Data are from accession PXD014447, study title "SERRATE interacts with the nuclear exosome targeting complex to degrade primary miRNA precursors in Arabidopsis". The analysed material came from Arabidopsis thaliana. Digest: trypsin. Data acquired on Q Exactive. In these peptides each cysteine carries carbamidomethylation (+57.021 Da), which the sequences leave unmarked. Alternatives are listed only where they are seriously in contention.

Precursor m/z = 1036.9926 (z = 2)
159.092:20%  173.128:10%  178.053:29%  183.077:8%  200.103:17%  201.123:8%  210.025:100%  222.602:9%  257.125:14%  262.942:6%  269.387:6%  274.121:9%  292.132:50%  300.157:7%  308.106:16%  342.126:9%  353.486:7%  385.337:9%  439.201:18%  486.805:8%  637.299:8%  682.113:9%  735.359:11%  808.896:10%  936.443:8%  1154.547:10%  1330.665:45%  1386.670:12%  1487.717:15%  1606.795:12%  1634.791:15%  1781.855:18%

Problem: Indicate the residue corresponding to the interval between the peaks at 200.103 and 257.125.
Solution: Peak-to-peak difference 57.022; matches glycine (G), residue mass 57.021.

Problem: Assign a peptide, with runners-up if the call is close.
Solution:
#1 AQGLEEDPRNYLTFFCL, probability 0.99

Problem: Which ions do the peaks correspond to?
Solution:
183.077  b2-NH3
200.103  b2
257.125  b3
274.121  y2-H2O
292.132  y2
300.157  GLE internal
308.106  FC internal
439.201  y3
637.299  b11^2+
735.359  b13-H2O^2+
808.896  b14-H2O^2+
1330.665  y10
1386.670  b12
1487.717  b13
1606.795  a14
1634.791  b14
1781.855  b15

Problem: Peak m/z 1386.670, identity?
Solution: The ion b12 accounts for m/z 1386.670: the first 12 residues (AQGLEEDPRNYL), charge 1+.

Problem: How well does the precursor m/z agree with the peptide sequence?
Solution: Using the theoretical m/z of 1036.9909, one obtains an error of +1.6 ppm.